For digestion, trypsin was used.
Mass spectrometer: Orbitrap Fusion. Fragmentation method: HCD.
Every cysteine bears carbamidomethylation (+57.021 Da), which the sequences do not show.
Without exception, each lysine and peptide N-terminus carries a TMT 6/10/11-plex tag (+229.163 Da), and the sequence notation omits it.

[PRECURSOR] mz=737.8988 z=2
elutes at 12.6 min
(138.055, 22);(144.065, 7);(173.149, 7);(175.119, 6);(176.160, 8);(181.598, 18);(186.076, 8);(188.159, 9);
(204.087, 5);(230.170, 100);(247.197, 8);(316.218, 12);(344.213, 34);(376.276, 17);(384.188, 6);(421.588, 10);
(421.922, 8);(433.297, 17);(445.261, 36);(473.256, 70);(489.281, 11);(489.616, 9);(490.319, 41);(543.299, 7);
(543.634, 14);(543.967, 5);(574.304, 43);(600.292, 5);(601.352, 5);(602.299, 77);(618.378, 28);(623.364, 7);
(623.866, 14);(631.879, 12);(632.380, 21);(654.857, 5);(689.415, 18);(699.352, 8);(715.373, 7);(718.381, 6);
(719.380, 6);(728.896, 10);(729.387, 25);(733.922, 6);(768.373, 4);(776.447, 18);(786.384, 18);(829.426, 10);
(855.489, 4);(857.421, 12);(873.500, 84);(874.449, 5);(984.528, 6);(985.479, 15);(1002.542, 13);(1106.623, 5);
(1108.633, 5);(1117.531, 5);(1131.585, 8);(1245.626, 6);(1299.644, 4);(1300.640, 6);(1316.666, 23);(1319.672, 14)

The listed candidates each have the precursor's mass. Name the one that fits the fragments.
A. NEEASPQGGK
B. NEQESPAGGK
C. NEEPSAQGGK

Candidate C: NEEPSAQGGK.

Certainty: 99%
Annotated peaks:
230.170  whole tag
316.218  a1
344.213  b1
376.276  y1
384.188  int. PSAQ
433.297  y2
445.261  a2
473.256  b2
490.319  y3
574.304  a3
601.352  y4-NH3
602.299  b3
618.378  y4
689.415  y5
699.352  b4
728.896  p-H2O²⁺
729.387  p-NH3²⁺
768.373  b5-H2O
776.447  y6
786.384  b5
829.426  a6
855.489  y7-H2O
857.421  b6
873.500  y7
984.528  y8-H2O
985.479  b7
1002.542  y8
1131.585  y9